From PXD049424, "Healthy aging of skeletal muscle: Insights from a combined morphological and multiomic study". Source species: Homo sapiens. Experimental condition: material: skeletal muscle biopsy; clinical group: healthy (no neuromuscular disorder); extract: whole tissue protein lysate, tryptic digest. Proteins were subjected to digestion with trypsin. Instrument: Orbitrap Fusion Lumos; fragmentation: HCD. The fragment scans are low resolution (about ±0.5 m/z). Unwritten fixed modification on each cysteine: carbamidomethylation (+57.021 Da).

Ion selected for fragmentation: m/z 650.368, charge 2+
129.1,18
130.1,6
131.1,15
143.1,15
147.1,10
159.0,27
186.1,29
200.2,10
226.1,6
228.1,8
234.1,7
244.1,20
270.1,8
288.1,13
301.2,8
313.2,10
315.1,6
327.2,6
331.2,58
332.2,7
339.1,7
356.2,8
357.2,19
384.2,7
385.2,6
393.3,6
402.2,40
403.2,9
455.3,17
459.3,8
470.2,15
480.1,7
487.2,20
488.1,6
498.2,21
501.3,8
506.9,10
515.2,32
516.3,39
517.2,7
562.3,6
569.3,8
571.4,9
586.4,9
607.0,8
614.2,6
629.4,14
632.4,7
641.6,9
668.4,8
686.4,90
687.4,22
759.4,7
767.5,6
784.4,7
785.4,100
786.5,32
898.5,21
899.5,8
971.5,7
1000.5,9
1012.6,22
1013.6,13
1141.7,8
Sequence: SAENIVGIGKPSK - very high, 99%
Theoretical neutral mass: 1298.7194 Da; Intensity explained: 74%; From protein: Titin (TTN, Q8WZ42); Precursor neutral mass: 1298.721 Da
Assignments:
129.1,18 y1-H2O
130.1,6 unassigned
131.1,15 a2
143.1,15 unassigned
147.1,10 y1
159.0,27 b2
186.1,29 unassigned
200.2,10 unassigned
226.1,6 unassigned
228.1,8 unassigned
234.1,7 y2
244.1,20 unassigned
270.1,8 b3-H2O
288.1,13 b3
301.2,8 unassigned
313.2,10 y3-H2O
315.1,6 y6++
327.2,6 unassigned
331.2,58 y3
332.2,7 unassigned
339.1,7 unassigned
356.2,8 unassigned
357.2,19 unassigned
384.2,7 unassigned
385.2,6 unassigned
393.3,6 y8++
402.2,40 b4
403.2,9 b4 isotope
455.3,17 unassigned
459.3,8 y4
470.2,15 unassigned
480.1,7 unassigned
487.2,20 a5
488.1,6 unassigned
498.2,21 b5-NH3
501.3,8 unassigned
506.9,10 y10++
515.2,32 b5
516.3,39 y5
517.2,7 y5 isotope
562.3,6 y11-H2O++
569.3,8 unassigned
571.4,9 y11++
586.4,9 unassigned
607.0,8 y12++
614.2,6 b6
629.4,14 y6
632.4,7 unassigned
641.6,9 precursor-H2O++
668.4,8 y7-H2O
686.4,90 y7
687.4,22 y7 isotope
759.4,7 unassigned
767.5,6 unassigned
784.4,7 b8
785.4,100 y8
786.5,32 y8 isotope
898.5,21 y9
899.5,8 y9 isotope
971.5,7 unassigned
1000.5,9 unassigned
1012.6,22 y10
1013.6,13 y10 isotope
1141.7,8 y11